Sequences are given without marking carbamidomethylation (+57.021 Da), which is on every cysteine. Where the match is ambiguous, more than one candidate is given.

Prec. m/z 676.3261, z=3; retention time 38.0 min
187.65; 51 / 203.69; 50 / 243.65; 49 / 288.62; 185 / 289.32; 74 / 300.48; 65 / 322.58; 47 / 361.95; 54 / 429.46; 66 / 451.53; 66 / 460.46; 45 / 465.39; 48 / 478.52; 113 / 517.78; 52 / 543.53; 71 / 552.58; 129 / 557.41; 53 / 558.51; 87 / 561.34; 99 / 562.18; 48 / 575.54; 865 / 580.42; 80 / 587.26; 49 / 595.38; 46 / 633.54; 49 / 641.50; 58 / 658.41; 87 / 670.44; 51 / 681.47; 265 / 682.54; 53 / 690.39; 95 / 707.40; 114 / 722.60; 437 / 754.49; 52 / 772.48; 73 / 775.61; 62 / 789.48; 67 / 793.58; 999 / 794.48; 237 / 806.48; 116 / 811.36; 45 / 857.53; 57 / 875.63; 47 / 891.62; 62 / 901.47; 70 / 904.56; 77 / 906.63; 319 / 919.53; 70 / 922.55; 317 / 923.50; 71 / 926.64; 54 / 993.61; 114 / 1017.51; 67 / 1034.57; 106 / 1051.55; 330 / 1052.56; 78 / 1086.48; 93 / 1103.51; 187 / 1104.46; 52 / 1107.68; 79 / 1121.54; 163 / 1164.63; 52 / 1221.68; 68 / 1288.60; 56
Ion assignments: 478.52 [y4]; 575.54 [y5 +P]; 288.62 [y5^2+]; 722.60 [y6 +F]; 361.95 [y6^2+]; 793.58 [y7 +A]; 906.63 [y8 +L]; 993.61 [y9 +S]; 1107.68 [y10 +N]; 1221.68 [y11 +N]; 465.39 [b4]; 707.40 [b6 +NQ]; 806.48 [b7 +V]; 1034.57 [b9 +NN]; 517.78 [b9^2+]; 1121.54 [b10 +S]; 460.46 [y4-H2O]; 557.41 [y5-H2O]; 558.51 [y5-NH3]; 690.39 [b6-NH3]; 789.48 [b7-NH3]; 1017.51 [b9-NH3]; 1103.51 [b10-H2O]; 552.58 [b10-H2O^2+]; 561.34 [b5-H2O or b10^2+]; 794.48 [y7 M+1]; 1104.46 [b10-H2O M+1]
Peptide matches:
1) SDFDNQVNNSLAFPGVFR	99%
PTMs: none
Bonds covered: 10 of 17
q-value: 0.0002

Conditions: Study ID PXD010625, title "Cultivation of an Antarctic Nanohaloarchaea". The protease used was trypsin. The mass spectrometer used for acquisition was Orbitrap Fusion Lumos. Fragment masses are of low resolution, good to about 0.5 m/z.